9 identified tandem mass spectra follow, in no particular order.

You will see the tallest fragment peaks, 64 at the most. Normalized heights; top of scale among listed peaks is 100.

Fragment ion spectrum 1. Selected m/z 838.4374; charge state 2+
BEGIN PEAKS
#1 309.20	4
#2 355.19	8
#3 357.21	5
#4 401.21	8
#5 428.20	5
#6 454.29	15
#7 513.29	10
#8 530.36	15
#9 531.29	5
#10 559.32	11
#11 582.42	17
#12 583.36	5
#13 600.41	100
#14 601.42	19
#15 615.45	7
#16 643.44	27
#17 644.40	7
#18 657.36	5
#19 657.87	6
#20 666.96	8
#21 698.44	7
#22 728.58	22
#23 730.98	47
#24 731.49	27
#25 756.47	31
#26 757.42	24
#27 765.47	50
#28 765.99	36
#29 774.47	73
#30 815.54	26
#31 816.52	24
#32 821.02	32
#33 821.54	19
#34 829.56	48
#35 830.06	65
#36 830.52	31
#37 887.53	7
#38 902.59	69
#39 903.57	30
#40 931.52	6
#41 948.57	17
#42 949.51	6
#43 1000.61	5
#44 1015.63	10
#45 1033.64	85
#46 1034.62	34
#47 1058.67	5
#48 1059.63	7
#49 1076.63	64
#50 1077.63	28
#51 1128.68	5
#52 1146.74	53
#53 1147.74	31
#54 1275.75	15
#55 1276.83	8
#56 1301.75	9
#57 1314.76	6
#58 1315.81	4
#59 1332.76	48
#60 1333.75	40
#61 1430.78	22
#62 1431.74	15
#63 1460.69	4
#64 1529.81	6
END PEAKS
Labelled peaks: {"600.41": "y5", "728.58": "y6 +K", "815.54": "y7 +S", "902.59": "y8 +S", "1033.64": "y9 +M", "1146.74": "y10 +L", "1275.75": "y11 +E", "1332.76": "y12 +G", "666.96": "y12^2+", "730.98": "y13^2+ +K", "401.21": "b4", "530.36": "b5 +E", "643.44": "b6 +L", "774.47": "b7 +M", "948.57": "b9 +SS", "1076.63": "b10 +K", "1301.75": "b12 +PQ", "1430.78": "b13 +E", "1529.81": "b14 +V", "765.47": "b14^2+", "357.21": "y3-18", "582.42": "y5-18", "1015.63": "y9-18", "1128.68": "y10-18", "1314.76": "y12-18", "657.87": "y12-18^2+", "513.29": "b5-17", "756.47": "b7-18", "931.52": "b9-17", "1058.67": "b10-18", "1059.63": "b10-17", "615.45": "a6", "829.56": "p-18^2+", "531.29": "b5 isotope", "601.42": "y5 isotope", "644.40": "b6 isotope", "903.57": "y8 isotope", "949.51": "b9 isotope", "1034.62": "y9 isotope", "1077.63": "b10 isotope", "1147.74": "y10 isotope", "1276.83": "y11 isotope", "1333.75": "y12 isotope", "1431.74": "b13 isotope"}
Suggested sequence: TNKGELMSSKPQEVK
How sure: confident

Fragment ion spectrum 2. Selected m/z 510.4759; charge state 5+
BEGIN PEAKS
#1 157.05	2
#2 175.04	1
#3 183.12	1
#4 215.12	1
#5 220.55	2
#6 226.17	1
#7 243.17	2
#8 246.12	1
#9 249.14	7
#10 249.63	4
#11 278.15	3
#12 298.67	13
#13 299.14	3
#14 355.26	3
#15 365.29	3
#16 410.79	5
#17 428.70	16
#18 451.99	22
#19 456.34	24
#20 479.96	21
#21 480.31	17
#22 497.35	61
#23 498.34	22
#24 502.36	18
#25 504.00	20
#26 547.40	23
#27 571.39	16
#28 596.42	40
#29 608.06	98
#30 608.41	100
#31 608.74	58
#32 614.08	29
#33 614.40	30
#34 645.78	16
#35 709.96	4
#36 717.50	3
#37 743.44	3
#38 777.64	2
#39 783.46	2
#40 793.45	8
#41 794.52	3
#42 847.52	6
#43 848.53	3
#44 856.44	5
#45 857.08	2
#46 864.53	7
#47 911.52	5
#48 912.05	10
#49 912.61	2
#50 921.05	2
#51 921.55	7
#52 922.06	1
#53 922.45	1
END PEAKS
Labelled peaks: {"497.35": "y5", "249.14": "y5^2+", "596.42": "y6 +V", "298.67": "y6^2+", "355.26": "y7^2+ +L", "547.40": "y11^2+", "856.44": "b16^2+", "571.39": "b16^3+", "614.40": "b17^3+ +Q", "365.29": "y3-18", "847.52": "b16-18^2+", "911.52": "b17-18^2+", "480.31": "y5-17 or b13-18^3+", "498.34": "y5 isotope"}
Suggested sequence: EAARDLLEHVHLAAGQQLVGGHAR
How sure: fairly confident

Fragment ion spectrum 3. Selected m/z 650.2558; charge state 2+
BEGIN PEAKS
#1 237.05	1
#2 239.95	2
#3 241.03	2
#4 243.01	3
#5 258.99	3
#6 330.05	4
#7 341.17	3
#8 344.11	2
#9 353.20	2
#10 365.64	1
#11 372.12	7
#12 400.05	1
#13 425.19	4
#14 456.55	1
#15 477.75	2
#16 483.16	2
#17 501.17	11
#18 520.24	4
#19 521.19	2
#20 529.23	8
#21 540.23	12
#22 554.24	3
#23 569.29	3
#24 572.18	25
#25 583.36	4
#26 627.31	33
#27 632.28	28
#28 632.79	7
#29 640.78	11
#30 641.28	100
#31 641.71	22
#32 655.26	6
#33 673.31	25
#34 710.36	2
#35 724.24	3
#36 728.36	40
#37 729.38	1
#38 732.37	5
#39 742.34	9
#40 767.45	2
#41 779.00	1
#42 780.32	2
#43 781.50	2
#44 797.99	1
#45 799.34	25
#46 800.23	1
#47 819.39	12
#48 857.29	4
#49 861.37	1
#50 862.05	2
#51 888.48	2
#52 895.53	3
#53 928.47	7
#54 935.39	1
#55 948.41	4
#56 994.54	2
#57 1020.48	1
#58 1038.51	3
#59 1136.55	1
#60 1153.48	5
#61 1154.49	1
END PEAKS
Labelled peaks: {"425.19": "y3 +YDK", "540.23": "y4 +D", "627.31": "y5 +S", "728.36": "y6 +T", "799.34": "y7 +A", "928.47": "y8 +E", "529.23": "y9^2+ +E", "243.01": "b2 +[Gln->pyro-Glu]-QM", "372.12": "b3 +E", "501.17": "b4 +E", "572.18": "b5 +A", "673.31": "b6 +T", "1038.51": "b9 +SDY", "1153.48": "b10 +D", "710.36": "y6-18", "520.24": "y9-18^2+", "554.24": "b5-18", "655.26": "b6-18", "742.34": "b7-18", "857.29": "b8-18", "732.37": "a7", "641.28": "p-18^2+", "729.38": "y6 isotope", "800.23": "y7 isotope", "1154.49": "b10 isotope"}
Suggested sequence: [Gln->pyro-Glu]-QMEEATSDYDK
How sure: confident

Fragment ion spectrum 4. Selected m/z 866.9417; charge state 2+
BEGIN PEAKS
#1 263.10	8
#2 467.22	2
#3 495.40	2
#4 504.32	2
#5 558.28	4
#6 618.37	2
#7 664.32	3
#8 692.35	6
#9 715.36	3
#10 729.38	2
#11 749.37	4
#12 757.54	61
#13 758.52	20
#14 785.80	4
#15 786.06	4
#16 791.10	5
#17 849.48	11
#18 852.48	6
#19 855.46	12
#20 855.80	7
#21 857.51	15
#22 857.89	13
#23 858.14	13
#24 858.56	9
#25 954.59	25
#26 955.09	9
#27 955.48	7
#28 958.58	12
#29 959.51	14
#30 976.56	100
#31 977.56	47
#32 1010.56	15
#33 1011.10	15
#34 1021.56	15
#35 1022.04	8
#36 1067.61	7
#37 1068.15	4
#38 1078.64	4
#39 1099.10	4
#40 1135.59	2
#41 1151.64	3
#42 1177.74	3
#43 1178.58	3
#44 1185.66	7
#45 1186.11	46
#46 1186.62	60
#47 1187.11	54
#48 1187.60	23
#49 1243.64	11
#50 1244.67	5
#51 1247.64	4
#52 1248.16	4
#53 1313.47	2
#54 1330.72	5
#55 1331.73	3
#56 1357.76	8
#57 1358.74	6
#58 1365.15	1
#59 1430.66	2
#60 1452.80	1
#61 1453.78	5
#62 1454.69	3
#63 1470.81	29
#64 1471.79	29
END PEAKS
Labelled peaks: {"263.10": "y2 +PF", "757.54": "y7", "1330.72": "y13", "504.32": "b5", "618.37": "b7 +GG", "749.37": "b8 +M", "976.56": "b10 +NI", "1243.64": "b13 +PGL", "1357.76": "b14 +N", "1470.81": "b15 +L", "852.48": "y8-18", "958.58": "b10-18", "959.51": "b10-17", "1452.80": "b15-18", "1453.78": "b15-17", "858.14": "p-18^2+", "758.52": "y7 isotope", "977.56": "b10 isotope", "1244.67": "b13 isotope", "1331.73": "y13 isotope", "1358.74": "b14 isotope", "1454.69": "b15-17 isotope", "1471.79": "b15 isotope"}
Suggested sequence: MSALTGGMNIPGLNLPF
How sure: confident

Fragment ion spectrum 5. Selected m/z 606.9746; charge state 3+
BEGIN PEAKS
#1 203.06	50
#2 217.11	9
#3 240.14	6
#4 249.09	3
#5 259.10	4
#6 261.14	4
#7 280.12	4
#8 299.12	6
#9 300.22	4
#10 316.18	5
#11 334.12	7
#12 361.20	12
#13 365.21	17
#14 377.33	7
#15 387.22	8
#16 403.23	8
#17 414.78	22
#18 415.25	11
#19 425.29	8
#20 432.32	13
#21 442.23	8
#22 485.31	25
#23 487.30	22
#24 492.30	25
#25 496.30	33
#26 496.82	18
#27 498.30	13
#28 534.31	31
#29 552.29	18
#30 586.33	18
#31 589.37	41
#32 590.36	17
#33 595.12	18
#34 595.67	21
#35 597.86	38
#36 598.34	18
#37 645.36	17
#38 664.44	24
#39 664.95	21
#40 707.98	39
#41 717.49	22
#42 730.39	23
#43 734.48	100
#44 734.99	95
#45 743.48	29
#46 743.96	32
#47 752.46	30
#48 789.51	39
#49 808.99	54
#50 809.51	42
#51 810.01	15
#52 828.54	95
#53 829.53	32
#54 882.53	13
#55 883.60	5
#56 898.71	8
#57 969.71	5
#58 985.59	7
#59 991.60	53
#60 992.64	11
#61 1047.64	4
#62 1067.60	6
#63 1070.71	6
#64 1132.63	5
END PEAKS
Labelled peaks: {"203.06": "y2 +PS", "334.12": "y3 +M", "492.30": "y5 +SA", "752.46": "y7 +FI", "991.60": "y10 +PAA", "299.12": "b3 +NAL", "485.31": "b5 +GE", "828.54": "b8 +FPV", "414.78": "b8^2+", "1067.60": "b11 +PAA", "534.31": "b11^2+", "664.44": "b13^2+ +FI", "707.98": "b14^2+ +S", "743.48": "b15^2+ +A", "808.99": "b16^2+ +M", "316.18": "y3-18", "387.22": "y4-18", "734.48": "b15-18^2+", "829.53": "b8 isotope", "992.64": "y10 isotope"}
Suggested sequence: NALGEFPVPAAFISAMPS
How sure: fairly confident

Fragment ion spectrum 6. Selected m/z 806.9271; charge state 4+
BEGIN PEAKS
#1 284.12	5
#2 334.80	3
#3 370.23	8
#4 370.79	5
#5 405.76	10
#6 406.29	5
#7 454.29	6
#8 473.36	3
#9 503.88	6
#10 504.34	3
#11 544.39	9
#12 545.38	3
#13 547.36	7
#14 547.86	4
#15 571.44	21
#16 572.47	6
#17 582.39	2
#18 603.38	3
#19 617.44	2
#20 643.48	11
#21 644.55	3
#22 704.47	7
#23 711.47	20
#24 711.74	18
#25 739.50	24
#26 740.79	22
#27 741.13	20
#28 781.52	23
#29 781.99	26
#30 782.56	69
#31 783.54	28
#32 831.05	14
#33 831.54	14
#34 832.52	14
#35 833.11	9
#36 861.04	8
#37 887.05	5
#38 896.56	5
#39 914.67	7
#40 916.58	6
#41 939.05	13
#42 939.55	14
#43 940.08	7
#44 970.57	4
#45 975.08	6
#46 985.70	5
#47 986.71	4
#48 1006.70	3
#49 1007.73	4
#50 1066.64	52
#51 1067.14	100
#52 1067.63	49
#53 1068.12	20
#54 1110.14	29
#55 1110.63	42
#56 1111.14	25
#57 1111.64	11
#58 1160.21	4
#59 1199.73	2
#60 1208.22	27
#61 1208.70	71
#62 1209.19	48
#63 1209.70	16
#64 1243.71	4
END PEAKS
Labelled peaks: {"781.52": "y15^2+", "831.05": "y16^2+ +V", "939.05": "y18^2+ +SE", "1066.64": "y21^2+ +PSA", "711.74": "y21^3+", "1110.14": "y22^2+ +S", "740.79": "y22^3+", "1208.22": "y24^2+ +PV", "1243.71": "y25^2+ +A", "571.44": "b5", "334.80": "b6^2+ +P", "739.50": "b7 +A", "370.23": "b7^2+", "405.76": "b8^2+ +A", "454.29": "b9^2+ +P", "1006.70": "b10 +V", "503.88": "b10^2+", "547.36": "b11^2+ +S", "861.04": "b18^2+", "896.56": "b19^2+ +A", "782.56": "a8 or b16^2+", "572.47": "b5 isotope"}
Suggested sequence: RFVPAPAAPVSPSASEVGASDFSIVTPARQGR
How sure: fairly confident

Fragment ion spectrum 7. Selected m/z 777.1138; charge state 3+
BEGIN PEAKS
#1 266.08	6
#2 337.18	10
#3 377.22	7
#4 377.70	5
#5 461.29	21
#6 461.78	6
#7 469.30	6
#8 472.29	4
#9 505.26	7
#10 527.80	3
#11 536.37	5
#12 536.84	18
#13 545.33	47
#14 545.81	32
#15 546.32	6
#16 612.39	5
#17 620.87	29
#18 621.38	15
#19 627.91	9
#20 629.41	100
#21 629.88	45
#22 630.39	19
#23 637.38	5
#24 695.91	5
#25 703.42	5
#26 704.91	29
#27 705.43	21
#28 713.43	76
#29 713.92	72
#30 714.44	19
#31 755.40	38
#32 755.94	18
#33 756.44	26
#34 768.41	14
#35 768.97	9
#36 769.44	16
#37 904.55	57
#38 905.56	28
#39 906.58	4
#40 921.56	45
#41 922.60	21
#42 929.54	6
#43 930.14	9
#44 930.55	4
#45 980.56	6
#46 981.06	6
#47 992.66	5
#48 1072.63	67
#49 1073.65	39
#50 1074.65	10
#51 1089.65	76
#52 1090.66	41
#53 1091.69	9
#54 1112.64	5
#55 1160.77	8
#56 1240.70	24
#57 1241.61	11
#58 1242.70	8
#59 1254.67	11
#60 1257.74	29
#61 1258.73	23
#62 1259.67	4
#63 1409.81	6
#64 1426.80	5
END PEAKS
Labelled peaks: {"472.29": "y4", "377.22": "y7^2+ +PIA", "921.56": "y9 +PA", "461.29": "y9^2+", "992.66": "y10 +A", "1089.65": "y11 +P", "545.33": "y11^2+", "1160.77": "y12 +A", "1257.74": "y13 +P", "629.41": "y13^2+", "713.43": "y15^2+ +PA", "980.56": "y21^2+", "904.55": "b10", "1072.63": "b12 +PA", "536.84": "b12^2+", "1240.70": "b14 +PA", "929.54": "b21^2+", "527.80": "b12-18^2+", "695.91": "b16-18^2+", "637.38": "a7", "905.56": "b10 isotope", "922.60": "y9 isotope", "1073.65": "b12 isotope", "1090.66": "y11 isotope", "1241.61": "b14 isotope", "1258.73": "y13 isotope"}
Suggested sequence: VAAKPTPAPAPAPAPAPAPIAPVEK
How sure: fairly confident

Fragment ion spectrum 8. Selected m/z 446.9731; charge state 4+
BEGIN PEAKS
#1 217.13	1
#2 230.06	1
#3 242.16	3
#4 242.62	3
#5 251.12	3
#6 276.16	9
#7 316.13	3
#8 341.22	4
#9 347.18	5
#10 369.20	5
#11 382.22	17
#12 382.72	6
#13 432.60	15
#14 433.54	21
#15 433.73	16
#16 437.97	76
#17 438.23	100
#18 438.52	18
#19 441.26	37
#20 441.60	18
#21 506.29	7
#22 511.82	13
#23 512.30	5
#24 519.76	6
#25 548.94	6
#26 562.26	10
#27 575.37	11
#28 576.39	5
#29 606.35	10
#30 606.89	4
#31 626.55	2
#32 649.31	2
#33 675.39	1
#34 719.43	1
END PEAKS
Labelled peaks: {"276.16": "y2 +EK", "347.18": "y3 +A", "562.26": "y6 +GSA", "649.31": "y7 +S", "382.22": "y9^2+ +GG", "341.22": "b7^2+", "511.82": "b10^2+ +IID"}
Suggested sequence: RMGHAGAIIDGGSGSAAEK
How sure: fairly confident

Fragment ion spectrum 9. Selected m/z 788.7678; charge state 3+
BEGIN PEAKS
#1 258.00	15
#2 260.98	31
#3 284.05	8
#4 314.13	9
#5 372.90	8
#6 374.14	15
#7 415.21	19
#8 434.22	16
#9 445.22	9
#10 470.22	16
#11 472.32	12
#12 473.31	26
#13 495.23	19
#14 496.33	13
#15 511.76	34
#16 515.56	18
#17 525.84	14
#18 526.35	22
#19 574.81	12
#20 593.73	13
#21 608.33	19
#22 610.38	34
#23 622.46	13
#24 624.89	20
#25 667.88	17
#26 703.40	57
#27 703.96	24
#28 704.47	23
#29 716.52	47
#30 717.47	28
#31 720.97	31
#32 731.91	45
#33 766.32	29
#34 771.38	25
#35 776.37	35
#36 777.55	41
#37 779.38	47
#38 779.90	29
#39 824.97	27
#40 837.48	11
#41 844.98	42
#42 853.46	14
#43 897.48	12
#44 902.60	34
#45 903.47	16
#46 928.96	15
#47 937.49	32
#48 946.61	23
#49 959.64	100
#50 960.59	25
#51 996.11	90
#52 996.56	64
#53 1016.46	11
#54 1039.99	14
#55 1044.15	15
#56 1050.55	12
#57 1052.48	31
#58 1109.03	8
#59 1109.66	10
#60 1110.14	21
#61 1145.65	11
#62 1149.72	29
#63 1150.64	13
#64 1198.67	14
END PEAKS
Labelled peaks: {"260.98": "y2 +NK", "374.14": "y3 +L", "473.31": "y4 +V", "716.52": "y7 +GSV", "902.60": "y9 +GE", "959.64": "y10 +G", "608.33": "y13^2+ +ANA", "314.13": "b3 +AIE", "937.49": "b8", "1050.55": "b9 +I", "525.84": "b9^2+", "1149.72": "b10 +V", "667.88": "b12^2+ +AN", "703.40": "b13^2+ +A", "731.91": "b14^2+ +G", "824.97": "b16^2+ +GE", "853.46": "b17^2+ +G", "946.61": "b19^2+ +SV", "996.11": "b20^2+ +V", "1052.48": "b21^2+ +L", "1109.66": "b22^2+ +N", "717.47": "y7 isotope", "903.47": "y9 isotope", "960.59": "y10 isotope", "1150.64": "b10 isotope"}
Suggested sequence: AIEEPLRQIVANAGGEGSVVLNK
How sure: confident

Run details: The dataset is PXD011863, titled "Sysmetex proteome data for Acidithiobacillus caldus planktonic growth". Source organism: Acidithiobacillus caldus. Part of a biomining project studying planktonic and mineral-attached (biofilm) cells of acidophilic bacteria during chalcopyrite bioleaching, alone or in combinations and inoculation orders. This dataset holds proteomes of planktonic Acidithiobacillus caldus cells. Digestion: trypsin. Measurements were performed with LTQ Orbitrap Elite as the instrument. Fragment masses are of low resolution, good to about 0.5 m/z.